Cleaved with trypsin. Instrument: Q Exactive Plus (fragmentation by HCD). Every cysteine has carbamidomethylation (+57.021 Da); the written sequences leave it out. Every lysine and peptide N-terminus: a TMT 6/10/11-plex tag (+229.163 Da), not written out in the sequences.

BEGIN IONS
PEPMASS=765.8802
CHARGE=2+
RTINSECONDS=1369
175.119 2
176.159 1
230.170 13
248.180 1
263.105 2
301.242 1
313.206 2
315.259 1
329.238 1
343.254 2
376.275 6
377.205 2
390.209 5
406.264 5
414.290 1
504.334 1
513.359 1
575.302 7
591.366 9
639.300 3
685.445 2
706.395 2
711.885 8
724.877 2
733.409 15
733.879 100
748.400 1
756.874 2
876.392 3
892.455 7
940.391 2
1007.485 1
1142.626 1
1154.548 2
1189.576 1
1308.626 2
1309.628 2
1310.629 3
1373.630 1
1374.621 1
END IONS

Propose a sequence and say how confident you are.
M(+15.99)FDGEDSQK, 0.99

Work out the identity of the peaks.
y1: 376.275
y2: 504.334
y3: 591.366
y4: 706.395
y6: 892.455
y7: 1007.485
y8: 1154.548
b1: 377.205
b3: 639.300
b6: 940.391
b3-CH4SO: 575.302
b6-CH4SO: 876.392
precursor-CH4SO++: 733.879
precursor-H2O++: 756.874
whole tag: 230.170